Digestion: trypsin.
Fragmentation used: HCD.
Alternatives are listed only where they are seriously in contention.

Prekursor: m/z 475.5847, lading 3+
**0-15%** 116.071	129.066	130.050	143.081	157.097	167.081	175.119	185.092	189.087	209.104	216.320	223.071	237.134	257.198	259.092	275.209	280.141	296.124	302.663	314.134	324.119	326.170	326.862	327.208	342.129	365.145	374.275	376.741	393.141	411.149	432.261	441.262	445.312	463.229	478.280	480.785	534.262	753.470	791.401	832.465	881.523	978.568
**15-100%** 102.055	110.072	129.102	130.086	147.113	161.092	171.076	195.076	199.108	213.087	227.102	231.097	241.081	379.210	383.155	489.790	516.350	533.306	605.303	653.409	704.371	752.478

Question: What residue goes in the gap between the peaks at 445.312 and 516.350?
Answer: They sit 71.038 apart, and that matches alanine (A) (residue mass 71.037).

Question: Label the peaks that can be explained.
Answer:
  147.113 y1
  275.209 y2
  374.275 y3
  445.312 y4
  516.350 y5
  653.409 y6
  327.208 y6 2+
  752.478 y7
  376.741 y7 2+
  881.523 y8
  441.262 y8 2+
  978.568 y9
  489.790 y9 2+
  533.306 y10 2+
  259.092 b2
  129.102 y1-H2O
  130.086 y1-NH3
  257.198 y2-H2O
  432.261 y8-H2O 2+
  480.785 y9-H2O 2+
  241.081 b2-H2O
  342.129 b3-H2O
  102.055 a1
  231.097 a2
  143.081 int. AA
  157.097 int. SP-CO
  161.092 int. TS-CO
  167.081 int. SP-H2O
  171.076 int. TS-H2O
  185.092 int. SP
  189.087 int. TS
  199.108 int. PE-CO
  209.104 int. HA
  227.102 int. PE
  237.134 int. VH
  280.141 int. HAA
  296.124 int. SPE-H2O
  314.134 int. SPE
  326.170 int. PEV
  379.210 int. VHAA
  463.229 int. PEVH
  605.303 int. PEVHAA
  110.072 immonium H

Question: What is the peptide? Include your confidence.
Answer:
1) EETSPEVHAAVKK (prob. 0.99)

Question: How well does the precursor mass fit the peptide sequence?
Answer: Calc. m/z 475.5842, error +1.1 ppm.

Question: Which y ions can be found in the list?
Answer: y1, y2, y3, y4, y5, y6, y7, y8, y9 and y10.

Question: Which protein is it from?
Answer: Heterolocus tagous nuclear ribonucleoprotein A1 (EmuJ_000806900, A0A068YB60), residues 92 to 104.

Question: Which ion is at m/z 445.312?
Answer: m/z 445.312 is due to y4, that is, the last 4 residues (AVKK), charge 1+.